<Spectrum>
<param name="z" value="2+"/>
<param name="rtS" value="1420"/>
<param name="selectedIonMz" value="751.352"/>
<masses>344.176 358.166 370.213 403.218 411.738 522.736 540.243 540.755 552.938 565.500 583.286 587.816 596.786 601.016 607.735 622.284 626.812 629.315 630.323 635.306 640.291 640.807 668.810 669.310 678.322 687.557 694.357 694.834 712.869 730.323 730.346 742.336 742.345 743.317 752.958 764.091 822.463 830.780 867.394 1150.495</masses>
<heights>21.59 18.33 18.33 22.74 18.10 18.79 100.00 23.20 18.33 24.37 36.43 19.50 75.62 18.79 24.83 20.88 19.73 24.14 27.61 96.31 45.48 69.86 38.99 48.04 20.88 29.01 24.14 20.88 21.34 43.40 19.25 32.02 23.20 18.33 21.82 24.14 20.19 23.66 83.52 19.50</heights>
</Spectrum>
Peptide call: DELSERHPDLSGF - firm, 98%
Modified residues: none
Formula: C64H96N18O24
Calculated monoisotopic mass: 1500.6845 Da
Explained intensity: 44%
Bond coverage: 8 of 12
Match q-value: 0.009
Ions assigned:
  540.243 b9++
  635.306 y6
  867.394 b7
  596.786 b10++
  669.310 b12++ M+1
  640.291 b11++
  668.810 b12++
  629.315 y11++
  742.345 p-H2O++
  730.346 b6
  358.166 b3

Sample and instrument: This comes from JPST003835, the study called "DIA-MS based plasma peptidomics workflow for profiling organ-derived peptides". Taxon: Mus musculus. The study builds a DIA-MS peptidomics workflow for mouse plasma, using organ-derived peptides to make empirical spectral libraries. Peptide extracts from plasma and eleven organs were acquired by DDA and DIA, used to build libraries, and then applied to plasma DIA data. Recorded for this sample: material: plasma; extract: endogenous peptide extract. No protease was used to prepare these peptides. Instrument of acquisition: timsTOF HT.